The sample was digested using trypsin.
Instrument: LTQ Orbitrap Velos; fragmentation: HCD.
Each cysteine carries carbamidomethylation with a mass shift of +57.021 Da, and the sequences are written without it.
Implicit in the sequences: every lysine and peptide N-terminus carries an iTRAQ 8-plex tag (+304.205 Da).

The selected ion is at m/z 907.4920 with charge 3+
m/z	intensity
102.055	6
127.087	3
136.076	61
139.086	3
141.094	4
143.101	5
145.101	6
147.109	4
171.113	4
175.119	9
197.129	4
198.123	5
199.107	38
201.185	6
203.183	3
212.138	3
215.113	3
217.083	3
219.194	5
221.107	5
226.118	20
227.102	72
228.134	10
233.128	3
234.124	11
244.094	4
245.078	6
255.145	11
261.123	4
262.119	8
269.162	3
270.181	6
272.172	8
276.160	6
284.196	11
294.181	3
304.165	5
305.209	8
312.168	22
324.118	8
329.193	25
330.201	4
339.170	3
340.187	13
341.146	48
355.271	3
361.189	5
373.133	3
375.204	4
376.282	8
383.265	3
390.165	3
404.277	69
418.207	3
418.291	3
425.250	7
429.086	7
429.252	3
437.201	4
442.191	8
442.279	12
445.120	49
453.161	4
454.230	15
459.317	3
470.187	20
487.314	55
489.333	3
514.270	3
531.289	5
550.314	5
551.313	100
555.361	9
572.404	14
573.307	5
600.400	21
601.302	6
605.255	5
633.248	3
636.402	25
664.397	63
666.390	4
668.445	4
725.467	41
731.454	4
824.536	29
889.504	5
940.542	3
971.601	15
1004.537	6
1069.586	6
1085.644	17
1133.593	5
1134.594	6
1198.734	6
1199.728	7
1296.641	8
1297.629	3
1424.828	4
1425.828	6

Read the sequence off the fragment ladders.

The precursor at m/z 907.4920 with charge 3+ has a neutral mass of 2719.454 Da.

y ions in order from the C-terminus, measured from water plus a proton (19.018):
y1 175.119: +156.101 = R
y2 272.172: +97.053 = P
y3 329.193: +57.021 = G
y4 442.279: +113.086 = L/I
y5 555.361: +113.082 = L/I
y6 668.445: +113.084 = L/I
y7 725.467: +57.022 = G
y8 824.536: +99.069 = V
y9 971.601: +147.065 = F
y10 1085.644: +114.043 = N
y11 1198.734: +113.090 = L/I
y13 1424.828: +226.094 = a mass that would fit E + P
The last y ion falls 1295.63 short of MH+, which corresponds to a stretch of undetermined residues

Stepping through the b ions from the N-terminus, beginning from a proton (1.007):
b1 404.277: +403.270 = V with the terminal +304.21
b2 551.313: +147.036 = M(+15.99)
b3 664.397: +113.084 = L/I
b5 889.504: +225.107 = a mass that would fit P + Q
b6 1004.537: +115.033 = D
b7 1133.593: +129.056 = E
b8 1296.641: +163.048 = Y

These singly charged ions give only part of the sequence: VM(+15.99)L[gap 225.107]DEY[gap 226.094]LNFVGLLLGPR. L stands for leucine or isoleucine, which have the same mass.

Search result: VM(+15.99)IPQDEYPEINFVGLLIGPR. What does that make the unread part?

225.107: PQ, 225.111 by calculation
226.094: PE, 226.095 by calculation
Total: 2719.456 Da calculated, 2719.454 Da from the precursor.

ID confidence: confident
Identified fragments:
imm. E	102.055
imm. Y	136.076
internal-GL	171.113
y1	175.119
internal-PQ-28	198.123
internal-PE-28	199.107
internal-DE-28	217.083
internal-PQ	226.118
internal-PE	227.102
internal-IN	228.134
internal-M(+15.99)I-28	233.128
internal-NF-28	234.124
internal-QD	244.094
internal-DE	245.078
y2-17	255.145
internal-M(+15.99)I	261.123
internal-NF	262.119
internal-VGL	270.181
y2	272.172
internal-GLL	284.196
internal-FVG	304.165
tag ion	305.209
y3-17	312.168
y3	329.193
y3 isotope	330.201
internal-PEI	340.187
internal-PQD	341.146
internal-NFV	361.189
internal-QDE	373.133
internal-INF	375.204
a1	376.282
internal-VGLL	383.265
internal-EYP	390.165
b1	404.277
internal-NFVG	418.207
y4-17	425.250
y4	442.279
internal-IPQD	454.230
internal-PQDE	470.187
b2-64	487.314
b2	551.313
y5	555.361
b3-64	600.400
internal-PEINF	601.302
internal-PQDEY	633.248
a3	636.402
b3	664.397
y6	668.445
y7	725.467
y8	824.536
b5	889.504
b6-64	940.542
y9	971.601
b6	1004.537
b7-64	1069.586
y10	1085.644
b7	1133.593
b7 isotope	1134.594
y11	1198.734
y11 isotope	1199.728
b8	1296.641
b8 isotope	1297.629
y13	1424.828
y13 isotope	1425.828